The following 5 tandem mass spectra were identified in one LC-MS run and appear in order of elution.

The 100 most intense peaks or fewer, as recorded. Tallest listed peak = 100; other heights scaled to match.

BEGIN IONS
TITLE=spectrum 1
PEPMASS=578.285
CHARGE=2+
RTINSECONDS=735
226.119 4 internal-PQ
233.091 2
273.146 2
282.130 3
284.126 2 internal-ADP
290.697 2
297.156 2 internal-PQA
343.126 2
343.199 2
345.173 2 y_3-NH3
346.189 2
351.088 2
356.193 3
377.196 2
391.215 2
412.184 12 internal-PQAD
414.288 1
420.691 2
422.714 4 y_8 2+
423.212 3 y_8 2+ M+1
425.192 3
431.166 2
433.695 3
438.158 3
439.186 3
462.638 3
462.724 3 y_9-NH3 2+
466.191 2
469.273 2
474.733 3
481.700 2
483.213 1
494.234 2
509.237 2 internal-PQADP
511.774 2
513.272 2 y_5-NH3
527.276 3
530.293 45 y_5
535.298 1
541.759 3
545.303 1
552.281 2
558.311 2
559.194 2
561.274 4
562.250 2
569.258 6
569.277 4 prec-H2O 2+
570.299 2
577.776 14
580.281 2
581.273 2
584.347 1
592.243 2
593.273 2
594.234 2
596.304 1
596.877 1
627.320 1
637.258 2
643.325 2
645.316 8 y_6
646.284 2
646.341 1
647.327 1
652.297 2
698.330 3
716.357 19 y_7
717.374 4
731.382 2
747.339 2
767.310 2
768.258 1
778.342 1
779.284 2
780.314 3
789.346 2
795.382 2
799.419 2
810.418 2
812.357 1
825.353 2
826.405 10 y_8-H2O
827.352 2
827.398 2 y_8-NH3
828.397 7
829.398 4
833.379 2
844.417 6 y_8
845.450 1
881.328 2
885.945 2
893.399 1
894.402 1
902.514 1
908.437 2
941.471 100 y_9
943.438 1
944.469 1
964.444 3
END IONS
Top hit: DVPQADPAQSK (99%)
Mods: none | Protein match: Leu/Ile/Val-binding protein homolog 6 (BruAb2_0578, Q578E0) | Observed mass: 1154.555 Da

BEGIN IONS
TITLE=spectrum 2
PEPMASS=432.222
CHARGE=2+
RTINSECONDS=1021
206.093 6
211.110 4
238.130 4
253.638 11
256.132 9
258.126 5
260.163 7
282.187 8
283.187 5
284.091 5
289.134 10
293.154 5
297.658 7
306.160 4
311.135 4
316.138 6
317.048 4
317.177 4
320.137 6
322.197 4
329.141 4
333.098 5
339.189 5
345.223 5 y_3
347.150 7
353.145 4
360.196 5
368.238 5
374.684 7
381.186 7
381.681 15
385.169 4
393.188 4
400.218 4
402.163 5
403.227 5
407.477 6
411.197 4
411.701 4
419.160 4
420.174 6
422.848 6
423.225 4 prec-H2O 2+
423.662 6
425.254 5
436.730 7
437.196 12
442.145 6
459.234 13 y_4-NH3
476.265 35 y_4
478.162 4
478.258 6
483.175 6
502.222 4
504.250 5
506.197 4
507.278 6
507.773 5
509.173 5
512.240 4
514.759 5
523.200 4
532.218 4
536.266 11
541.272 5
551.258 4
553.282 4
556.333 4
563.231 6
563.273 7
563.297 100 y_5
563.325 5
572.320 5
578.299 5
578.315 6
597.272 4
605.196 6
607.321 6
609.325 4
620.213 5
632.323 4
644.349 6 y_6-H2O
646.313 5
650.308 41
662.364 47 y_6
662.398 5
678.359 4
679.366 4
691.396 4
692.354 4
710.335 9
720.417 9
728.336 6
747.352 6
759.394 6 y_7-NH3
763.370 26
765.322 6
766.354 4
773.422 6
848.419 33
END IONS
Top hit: SNVSMGIR (95%)
Mods: none | Protein match: HTH-type transcriptional regulator (BruAb2_0715, Q577R3) | Observed mass: 862.429 Da

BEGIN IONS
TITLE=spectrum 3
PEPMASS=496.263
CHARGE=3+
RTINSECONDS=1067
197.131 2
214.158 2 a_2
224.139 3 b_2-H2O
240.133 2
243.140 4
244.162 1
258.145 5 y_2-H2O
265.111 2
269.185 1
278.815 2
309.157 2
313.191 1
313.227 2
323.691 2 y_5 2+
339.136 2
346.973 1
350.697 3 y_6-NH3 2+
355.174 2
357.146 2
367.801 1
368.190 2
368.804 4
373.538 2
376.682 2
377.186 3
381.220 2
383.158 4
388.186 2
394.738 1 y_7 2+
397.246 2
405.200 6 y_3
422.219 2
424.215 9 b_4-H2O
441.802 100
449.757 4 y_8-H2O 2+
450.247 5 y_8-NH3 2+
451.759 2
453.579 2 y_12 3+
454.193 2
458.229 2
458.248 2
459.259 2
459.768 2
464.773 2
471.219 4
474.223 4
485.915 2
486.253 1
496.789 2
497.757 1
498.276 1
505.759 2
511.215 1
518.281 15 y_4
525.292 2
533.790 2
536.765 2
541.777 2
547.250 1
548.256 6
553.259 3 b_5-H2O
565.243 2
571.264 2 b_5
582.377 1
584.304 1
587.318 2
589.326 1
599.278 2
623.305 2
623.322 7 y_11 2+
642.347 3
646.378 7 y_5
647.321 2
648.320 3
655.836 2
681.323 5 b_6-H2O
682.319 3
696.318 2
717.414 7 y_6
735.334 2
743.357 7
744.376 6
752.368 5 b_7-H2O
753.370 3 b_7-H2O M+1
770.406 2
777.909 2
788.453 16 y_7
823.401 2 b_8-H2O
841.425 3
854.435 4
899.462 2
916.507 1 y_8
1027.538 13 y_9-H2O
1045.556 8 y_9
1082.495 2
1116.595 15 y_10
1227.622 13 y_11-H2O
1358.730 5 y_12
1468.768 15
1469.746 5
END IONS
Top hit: QLEAEQAAKIEEK (99%)
Mods: none | Protein match: Large ribosomal subunit protein bL19 (rplS, Q57AY9) | Observed mass: 1485.767 Da

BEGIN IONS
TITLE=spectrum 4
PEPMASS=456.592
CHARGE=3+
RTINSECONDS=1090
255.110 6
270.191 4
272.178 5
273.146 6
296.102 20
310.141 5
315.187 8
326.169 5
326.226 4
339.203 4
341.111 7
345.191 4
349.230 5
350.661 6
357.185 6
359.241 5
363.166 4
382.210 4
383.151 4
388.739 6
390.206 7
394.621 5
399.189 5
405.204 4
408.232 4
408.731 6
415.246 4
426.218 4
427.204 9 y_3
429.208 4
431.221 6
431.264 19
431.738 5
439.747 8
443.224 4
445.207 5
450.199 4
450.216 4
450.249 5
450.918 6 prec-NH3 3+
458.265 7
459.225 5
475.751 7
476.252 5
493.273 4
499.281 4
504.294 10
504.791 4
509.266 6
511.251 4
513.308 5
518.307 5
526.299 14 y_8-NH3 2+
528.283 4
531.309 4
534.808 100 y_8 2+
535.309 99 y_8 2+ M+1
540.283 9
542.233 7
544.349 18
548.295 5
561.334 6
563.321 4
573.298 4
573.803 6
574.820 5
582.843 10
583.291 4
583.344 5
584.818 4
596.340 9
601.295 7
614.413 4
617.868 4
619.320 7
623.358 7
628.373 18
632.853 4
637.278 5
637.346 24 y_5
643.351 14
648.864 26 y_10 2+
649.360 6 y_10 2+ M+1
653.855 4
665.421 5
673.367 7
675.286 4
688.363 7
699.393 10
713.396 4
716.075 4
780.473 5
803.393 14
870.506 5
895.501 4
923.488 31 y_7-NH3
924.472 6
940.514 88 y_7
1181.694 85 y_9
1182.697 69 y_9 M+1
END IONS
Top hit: ADIKFRPLHDR (99%)
Mods: none | Protein match: Co-chaperonin GroES (groES, P0CB34) | Observed mass: 1366.754 Da

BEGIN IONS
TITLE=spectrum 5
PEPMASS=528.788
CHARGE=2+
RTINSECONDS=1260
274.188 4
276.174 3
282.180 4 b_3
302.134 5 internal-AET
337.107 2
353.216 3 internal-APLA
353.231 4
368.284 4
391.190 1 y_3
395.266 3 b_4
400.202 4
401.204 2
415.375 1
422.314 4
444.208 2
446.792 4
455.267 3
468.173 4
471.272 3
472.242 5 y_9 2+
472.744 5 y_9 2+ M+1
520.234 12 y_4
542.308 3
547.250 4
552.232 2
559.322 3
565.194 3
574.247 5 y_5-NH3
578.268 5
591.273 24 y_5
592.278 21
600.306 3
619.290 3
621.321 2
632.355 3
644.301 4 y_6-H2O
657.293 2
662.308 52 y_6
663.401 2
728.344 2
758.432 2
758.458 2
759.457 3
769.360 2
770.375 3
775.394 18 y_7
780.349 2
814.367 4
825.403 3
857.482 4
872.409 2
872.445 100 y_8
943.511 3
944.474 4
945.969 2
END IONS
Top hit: IAPLAAETDR (99%)
Mods: none | Protein match: Isovaleryl-CoA dehydrogenase, mitochondrial (ivd, Q57FZ2) | Observed mass: 1055.561 Da

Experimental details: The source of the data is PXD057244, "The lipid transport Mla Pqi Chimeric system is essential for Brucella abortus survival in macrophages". The material is from Brucella abortus. The study characterises Mpc, a lipid transport complex with homology to the Mla and Pqi systems, in Brucella abortus, looking at its roles in envelope stress tolerance, macrophage survival and outer membrane vesicle lipid composition. This proteomics dataset is a Strep-tag pull-down of MpcA from a strain carrying chromosomal MpcA-StrepTag, used to identify its interaction partners. Experimental condition: material: cell lysate; extract: Strep-tag affinity pull-down of MpcA (MagStrep XT beads). Protease: trypsin. Measured on timsTOF Pro.